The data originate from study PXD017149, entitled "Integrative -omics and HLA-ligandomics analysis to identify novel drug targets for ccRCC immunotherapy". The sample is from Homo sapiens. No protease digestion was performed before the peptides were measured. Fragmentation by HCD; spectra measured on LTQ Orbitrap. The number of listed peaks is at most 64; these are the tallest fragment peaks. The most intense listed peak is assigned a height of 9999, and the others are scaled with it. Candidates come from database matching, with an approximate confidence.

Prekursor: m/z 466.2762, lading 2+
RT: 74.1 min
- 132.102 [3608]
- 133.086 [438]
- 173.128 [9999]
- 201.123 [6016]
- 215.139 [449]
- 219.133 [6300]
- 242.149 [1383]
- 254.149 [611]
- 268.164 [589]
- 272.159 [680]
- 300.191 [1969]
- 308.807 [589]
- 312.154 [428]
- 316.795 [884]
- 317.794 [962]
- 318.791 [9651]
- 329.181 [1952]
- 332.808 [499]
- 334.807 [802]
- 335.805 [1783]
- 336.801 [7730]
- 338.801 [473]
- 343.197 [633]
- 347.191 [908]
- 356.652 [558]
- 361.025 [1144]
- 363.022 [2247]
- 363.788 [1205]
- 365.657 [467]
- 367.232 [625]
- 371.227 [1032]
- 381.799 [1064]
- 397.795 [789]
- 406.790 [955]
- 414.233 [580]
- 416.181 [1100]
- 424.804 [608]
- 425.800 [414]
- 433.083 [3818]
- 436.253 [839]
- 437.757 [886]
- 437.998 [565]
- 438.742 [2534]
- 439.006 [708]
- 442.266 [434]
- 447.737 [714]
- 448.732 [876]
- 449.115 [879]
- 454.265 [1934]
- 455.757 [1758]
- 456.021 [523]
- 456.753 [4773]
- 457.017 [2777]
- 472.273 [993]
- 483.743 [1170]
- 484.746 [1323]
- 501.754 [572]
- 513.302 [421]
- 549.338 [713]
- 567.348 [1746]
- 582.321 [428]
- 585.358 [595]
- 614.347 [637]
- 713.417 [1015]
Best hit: SLVATLQSL
P(correct): 99%
Mods: none | Chemical formula: C41H74N10O14 | Precursor mass error: -0.8 ppm | Share of listed intensity explained: 39% | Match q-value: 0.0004 | Protein: Interferon alpha-inducible protein 27, mitochondrial (IFI27, P40305) | Residues: 86-94 | Taxon: Homo sapiens | Measured neutral mass: 930.538 Da | Residues whose order the peaks leave open: S1-L2
Fragment matches:
- 132.102 [3608] y1
- 133.086 [438] unknown
- 173.128 [9999] a2
- 201.123 [6016] b2
- 215.139 [449] unknown
- 219.133 [6300] y2
- 242.149 [1383] unknown
- 254.149 [611] VAT-H2O internal
- 268.164 [589] unknown
- 272.159 [680] VAT internal
- 300.191 [1969] b3
- 308.807 [589] unknown
- 312.154 [428] unknown
- 316.795 [884] unknown
- 317.794 [962] unknown
- 318.791 [9651] unknown
- 329.181 [1952] y3-H2O
- 332.808 [499] unknown
- 334.807 [802] unknown
- 335.805 [1783] unknown
- 336.801 [7730] unknown
- 338.801 [473] unknown
- 343.197 [633] TLQ internal
- 347.191 [908] y3
- 356.652 [558] unknown
- 361.025 [1144] unknown
- 363.022 [2247] unknown
- 363.788 [1205] unknown
- 365.657 [467] unknown
- 367.232 [625] unknown
- 371.227 [1032] b4
- 381.799 [1064] unknown
- 397.795 [789] unknown
- 406.790 [955] unknown
- 414.233 [580] ATLQ internal
- 416.181 [1100] unknown
- 424.804 [608] unknown
- 425.800 [414] unknown
- 433.083 [3818] unknown
- 436.253 [839] unknown
- 437.757 [886] unknown
- 437.998 [565] unknown
- 438.742 [2534] unknown
- 439.006 [708] unknown
- 442.266 [434] y4-H2O
- 447.737 [714] unknown
- 448.732 [876] unknown
- 449.115 [879] unknown
- 454.265 [1934] b5-H2O
- 455.757 [1758] unknown
- 456.021 [523] unknown
- 456.753 [4773] unknown
- 457.017 [2777] unknown
- 472.273 [993] b5
- 483.743 [1170] unknown
- 484.746 [1323] unknown
- 501.754 [572] unknown
- 513.302 [421] unknown
- 549.338 [713] unknown
- 567.348 [1746] b6-H2O
- 582.321 [428] unknown
- 585.358 [595] b6
- 614.347 [637] y6-H2O
- 713.417 [1015] b7